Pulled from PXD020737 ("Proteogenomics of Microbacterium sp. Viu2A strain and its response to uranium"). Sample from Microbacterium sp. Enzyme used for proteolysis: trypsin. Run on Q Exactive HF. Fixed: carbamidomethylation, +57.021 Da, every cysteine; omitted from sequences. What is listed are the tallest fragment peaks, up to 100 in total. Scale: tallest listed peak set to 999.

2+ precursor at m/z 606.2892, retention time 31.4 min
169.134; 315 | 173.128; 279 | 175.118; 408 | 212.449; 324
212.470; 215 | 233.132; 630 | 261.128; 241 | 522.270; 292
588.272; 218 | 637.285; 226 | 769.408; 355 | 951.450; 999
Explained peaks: {"y1": 175.118, "a2": 233.132, "b2": 261.128, "y4": 522.270, "y5": 637.285, "y8": 951.450}
Assignment: M[Oxidation]LGEKDFAER
Chance of being right: 0.90
Next best: none
Cleavages seen: 4 of 9 | From protein: Glutamate--tRNA ligase (gltX, A0A4Y4B246) | Position in protein: 344-353 | Stretches of unproven order: M1-L2, G3-K5, F7-E9